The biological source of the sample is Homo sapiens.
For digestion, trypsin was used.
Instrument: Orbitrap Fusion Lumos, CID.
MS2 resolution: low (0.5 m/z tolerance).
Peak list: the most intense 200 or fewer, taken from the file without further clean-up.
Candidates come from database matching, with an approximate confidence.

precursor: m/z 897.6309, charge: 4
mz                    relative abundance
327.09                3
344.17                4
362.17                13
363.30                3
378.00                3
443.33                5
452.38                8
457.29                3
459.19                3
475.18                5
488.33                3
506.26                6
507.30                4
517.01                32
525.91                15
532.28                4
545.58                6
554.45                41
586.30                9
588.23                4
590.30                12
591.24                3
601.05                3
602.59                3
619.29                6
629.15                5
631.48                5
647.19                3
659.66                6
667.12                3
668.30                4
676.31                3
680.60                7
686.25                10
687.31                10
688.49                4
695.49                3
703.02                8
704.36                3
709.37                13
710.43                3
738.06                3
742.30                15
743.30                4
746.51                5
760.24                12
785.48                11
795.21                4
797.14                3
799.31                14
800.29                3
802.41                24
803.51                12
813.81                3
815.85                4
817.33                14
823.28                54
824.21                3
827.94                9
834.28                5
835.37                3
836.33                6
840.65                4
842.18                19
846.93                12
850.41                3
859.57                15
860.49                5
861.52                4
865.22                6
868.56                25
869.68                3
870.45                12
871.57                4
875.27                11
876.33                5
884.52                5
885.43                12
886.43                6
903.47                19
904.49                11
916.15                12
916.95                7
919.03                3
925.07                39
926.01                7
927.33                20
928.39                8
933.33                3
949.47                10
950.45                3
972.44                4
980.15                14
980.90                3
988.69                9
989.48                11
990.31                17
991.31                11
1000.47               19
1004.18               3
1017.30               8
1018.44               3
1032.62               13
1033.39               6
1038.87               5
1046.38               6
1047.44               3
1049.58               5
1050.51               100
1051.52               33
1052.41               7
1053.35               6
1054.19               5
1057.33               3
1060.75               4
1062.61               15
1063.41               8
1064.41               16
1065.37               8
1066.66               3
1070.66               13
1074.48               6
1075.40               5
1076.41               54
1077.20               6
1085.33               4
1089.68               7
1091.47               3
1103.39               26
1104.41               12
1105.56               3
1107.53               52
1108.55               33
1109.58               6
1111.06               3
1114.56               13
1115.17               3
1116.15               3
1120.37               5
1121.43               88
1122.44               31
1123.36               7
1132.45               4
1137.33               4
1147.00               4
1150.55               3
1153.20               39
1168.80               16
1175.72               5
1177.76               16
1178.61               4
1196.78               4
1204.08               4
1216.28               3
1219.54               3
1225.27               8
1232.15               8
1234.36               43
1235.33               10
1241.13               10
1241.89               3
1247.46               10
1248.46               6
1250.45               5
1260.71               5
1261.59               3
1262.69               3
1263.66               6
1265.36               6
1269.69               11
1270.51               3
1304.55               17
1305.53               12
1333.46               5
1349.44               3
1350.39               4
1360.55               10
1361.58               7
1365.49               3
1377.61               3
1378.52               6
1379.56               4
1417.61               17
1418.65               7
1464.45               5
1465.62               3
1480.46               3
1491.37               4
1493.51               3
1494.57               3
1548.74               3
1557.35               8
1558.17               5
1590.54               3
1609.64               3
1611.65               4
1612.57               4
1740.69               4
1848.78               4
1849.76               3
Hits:
1. (tmt)-INETDTFGPGDDDEIQFDDIGDDDEDIDDI: very likely
Mass error: -0.4 ppm | Cleavages seen: 20 of 29 | Precursor neutral mass: 3586.494 Da | Order not fixed by the main ion series: I1-N2, P9-E14, D24-E25, D28-I30
Matched peaks:
| m/z | ion |
|---|---|
| 362.17 | y3 |
| 363.30 | y3 iso1 |
| 452.38 | b6^2 |
| 457.29 | b2 |
| 475.18 | y4 |
| 525.91 | b7^2 |
| 554.45 | b8^2 |
| 586.30 | b3 |
| 590.30 | y5 |
| 591.24 | y5 iso1 |
| 687.31 | b4 |
| 688.49 | b4 iso1 |
| 785.48 | b5-NH3 |
| 802.41 | b5 |
| 803.51 | b5 iso1 |
| 834.28 | y7 |
| 835.37 | y7 iso1 |
| 868.56 | b14^2 |
| 885.43 | b6-H2O |
| 903.47 | b6 |
| 904.49 | b6 iso1 |
| 916.15 | b15-H2O^2 |
| 925.07 | b15^2 |
| 949.47 | y8 |
| 950.45 | y8 iso1 |
| 980.15 | b16-H2O^2 |
| 1046.38 | y9-H2O |
| 1047.44 | y9-H2O iso1 |
| 1050.51 | b7 |
| 1051.52 | b7 iso1 |
| 1062.61 | b17^2 |
| 1064.41 | y9 |
| 1065.37 | y9 iso1 |
| 1103.39 | y10-H2O |
| 1104.41 | y10-H2O iso1 |
| 1107.53 | b8 |
| 1108.55 | b8 iso1 |
| 1121.43 | y10 |
| 1122.44 | y10 iso1 |
| 1177.76 | b19^2 |
| 1234.36 | y11 or b20^2 |
| 1349.44 | y12 |
| 1350.39 | y12 iso1 |
| 1611.65 | y14 |
| 1612.57 | y14 iso1 |
| 1848.78 | b15 |
| 1849.76 | b15 iso1 |